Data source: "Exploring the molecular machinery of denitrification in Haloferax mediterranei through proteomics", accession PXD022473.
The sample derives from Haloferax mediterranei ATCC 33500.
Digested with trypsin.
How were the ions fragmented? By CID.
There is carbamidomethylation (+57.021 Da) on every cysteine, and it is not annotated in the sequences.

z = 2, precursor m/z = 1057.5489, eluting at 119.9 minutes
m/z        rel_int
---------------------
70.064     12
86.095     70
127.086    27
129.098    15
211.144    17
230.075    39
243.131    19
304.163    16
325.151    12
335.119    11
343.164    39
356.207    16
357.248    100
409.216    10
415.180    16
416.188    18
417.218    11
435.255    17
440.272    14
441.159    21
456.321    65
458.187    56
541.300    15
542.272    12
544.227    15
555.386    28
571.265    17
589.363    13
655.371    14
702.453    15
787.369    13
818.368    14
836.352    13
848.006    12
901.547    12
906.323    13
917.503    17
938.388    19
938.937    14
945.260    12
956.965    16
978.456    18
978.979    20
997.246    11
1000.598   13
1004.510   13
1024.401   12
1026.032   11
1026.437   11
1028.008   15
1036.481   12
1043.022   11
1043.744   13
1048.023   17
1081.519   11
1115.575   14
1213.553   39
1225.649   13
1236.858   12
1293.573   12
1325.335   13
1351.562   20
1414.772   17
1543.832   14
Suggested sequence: (+43.01)-DALDIEEGDLVQAFVVPIK
How sure: 0.85
Runners-up: none
Modifications: carbamylation on the N-terminus | Formula: C95H152N22O32 | Mass error: -5.2 ppm | Intensity explained: 47% | Protein match: Poly(3-hydroxyalkanoate) granule-associated 12 kDa protein (gap12, I3R9Z1) | Organism: Haloferax mediterranei
Fragment annotation:
70.064  P immonium
86.095  L/I immonium
211.144  PI internal
230.075  b2
243.131  IE internal
325.151  b3-H2O
343.164  b3
357.248  y3
415.180  EGDL internal
456.321  y4
458.187  b4
555.386  y5
571.265  b5
702.453  y6
901.547  y8
1213.553  b11
1414.772  y13
1543.832  y14